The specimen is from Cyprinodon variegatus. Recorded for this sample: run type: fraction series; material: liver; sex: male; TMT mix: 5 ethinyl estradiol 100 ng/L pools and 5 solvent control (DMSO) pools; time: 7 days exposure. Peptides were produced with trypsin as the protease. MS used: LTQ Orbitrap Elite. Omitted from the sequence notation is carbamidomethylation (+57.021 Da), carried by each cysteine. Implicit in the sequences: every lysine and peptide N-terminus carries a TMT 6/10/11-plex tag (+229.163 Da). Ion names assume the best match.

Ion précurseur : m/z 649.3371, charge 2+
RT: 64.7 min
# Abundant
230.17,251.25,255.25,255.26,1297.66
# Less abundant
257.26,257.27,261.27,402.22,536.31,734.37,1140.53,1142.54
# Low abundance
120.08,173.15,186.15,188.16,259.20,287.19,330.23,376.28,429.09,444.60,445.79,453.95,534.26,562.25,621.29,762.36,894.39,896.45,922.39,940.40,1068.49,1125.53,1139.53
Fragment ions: [(376.28, "y1 +K"), (536.31, "y2 +C"), (896.45, "y5 +CSL"), (287.19, "b1 +G"), (402.22, "b2 +D"), (562.25, "b3 +C"), (762.36, "b5 +SL"), (922.39, "b6 +C"), (259.20, "a1"), (534.26, "a3"), (734.37, "a5"), (894.39, "a6"), (1297.66, "p"), (230.17, "intact tag")]
Sequence: GDCSLCK
Confidence: very likely, 90%
Formula: C47[13C]8H94N12[15N]2O17S2; Calculated monoisotopic mass: 1296.6572 Da; Error: +1.9 ppm; Explained intensity: 28%; Observed mass: 1296.660 Da